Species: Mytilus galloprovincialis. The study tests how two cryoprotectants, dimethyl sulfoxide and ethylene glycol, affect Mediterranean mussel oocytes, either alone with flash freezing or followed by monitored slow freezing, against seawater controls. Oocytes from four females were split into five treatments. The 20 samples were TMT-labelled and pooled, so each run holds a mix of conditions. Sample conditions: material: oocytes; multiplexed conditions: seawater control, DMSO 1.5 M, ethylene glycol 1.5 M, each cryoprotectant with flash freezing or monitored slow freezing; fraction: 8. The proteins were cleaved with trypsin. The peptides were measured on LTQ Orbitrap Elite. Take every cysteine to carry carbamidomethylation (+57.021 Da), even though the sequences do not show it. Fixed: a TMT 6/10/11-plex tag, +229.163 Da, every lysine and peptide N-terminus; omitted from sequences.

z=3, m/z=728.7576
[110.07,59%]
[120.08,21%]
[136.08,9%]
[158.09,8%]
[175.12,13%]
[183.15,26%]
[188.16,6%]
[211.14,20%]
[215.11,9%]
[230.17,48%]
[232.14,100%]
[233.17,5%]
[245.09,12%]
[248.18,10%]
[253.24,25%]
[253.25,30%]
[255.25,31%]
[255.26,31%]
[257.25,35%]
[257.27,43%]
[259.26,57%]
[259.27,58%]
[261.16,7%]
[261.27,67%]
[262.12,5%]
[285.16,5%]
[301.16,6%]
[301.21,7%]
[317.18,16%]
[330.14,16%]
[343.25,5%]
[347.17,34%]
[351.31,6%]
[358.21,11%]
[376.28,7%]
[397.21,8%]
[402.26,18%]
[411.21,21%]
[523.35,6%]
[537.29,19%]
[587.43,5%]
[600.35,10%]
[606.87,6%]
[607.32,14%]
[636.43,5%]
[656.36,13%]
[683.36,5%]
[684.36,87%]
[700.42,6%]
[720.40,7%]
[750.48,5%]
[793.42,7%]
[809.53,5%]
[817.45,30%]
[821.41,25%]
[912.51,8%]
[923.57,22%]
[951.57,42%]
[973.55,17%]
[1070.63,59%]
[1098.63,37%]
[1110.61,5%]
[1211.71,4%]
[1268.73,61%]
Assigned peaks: 175.12 is y1 +R; 232.14 is y2 +G; 347.17 is y3 +N(+0.98); 607.32 is y5 +FL; 720.40 is y6 +I; 817.45 is y7 +P; 973.55 is y9 +GV; 587.43 is b1 +K; 951.57 is b4 +YSN; 1098.63 is b5 +F; 1211.71 is b6 +L; 1268.73 is b7 +G; 158.09 is y1-17; 215.11 is y2-17; 330.14 is y3-17; 809.53 is a3; 923.57 is a4; 1070.63 is a5; 358.21 is int. PIF; 120.08 is imm. F; 136.08 is imm. Y; 230.17 is whole tag
Matches:
  KYSNFLGVPIFLN(+0.98)GR (99%)
Mods: deamidation on N13 | Formula: C98[13C]8H164N22[15N]2O25 | Precursor mass error: +0.1 ppm | Matched intensity: 41% | Cleavages seen: 11 of 14 | Neutral mass: 2183.251 Da | Stretches of unproven order: Y2-N4, F11-L12